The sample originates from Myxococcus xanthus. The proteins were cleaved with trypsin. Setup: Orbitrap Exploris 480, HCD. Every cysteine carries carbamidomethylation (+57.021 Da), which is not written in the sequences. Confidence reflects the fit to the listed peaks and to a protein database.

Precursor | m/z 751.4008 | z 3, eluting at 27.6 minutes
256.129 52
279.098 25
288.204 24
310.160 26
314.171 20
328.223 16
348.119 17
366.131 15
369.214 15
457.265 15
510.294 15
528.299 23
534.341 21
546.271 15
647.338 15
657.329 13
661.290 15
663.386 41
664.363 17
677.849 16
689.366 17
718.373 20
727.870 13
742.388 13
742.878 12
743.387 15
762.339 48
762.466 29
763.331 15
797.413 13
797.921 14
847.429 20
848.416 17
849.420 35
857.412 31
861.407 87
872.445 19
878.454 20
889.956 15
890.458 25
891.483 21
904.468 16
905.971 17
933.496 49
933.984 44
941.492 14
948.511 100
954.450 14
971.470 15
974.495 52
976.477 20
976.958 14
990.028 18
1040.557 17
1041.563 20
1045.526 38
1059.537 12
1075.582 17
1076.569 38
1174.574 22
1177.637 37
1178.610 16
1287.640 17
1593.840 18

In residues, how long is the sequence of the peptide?
21 residues in total.

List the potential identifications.
1) ATTLSGKPYGVTQGEVEFVLR, 0.99

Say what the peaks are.
mz,ion
288.204,y2
534.341,y4
663.386,y5
891.483,y7
948.511,y8
1076.569,y9
1177.637,y10
1593.840,y14
797.413,y14²⁺
933.496,y17²⁺
990.028,y18²⁺
1040.557,y19²⁺
1075.582,b11
1059.537,y9-NH3
256.129,b3-H2O
369.214,b4-H2O
1287.640,b13-NH3
974.495,b19-NH3²⁺
797.921,y14²⁺ 13C

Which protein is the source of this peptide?
Alpha-2-macroglobulin (HNV28_31055, A0A7Y4IQ43), residues 578 to 598.

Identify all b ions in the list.
b11.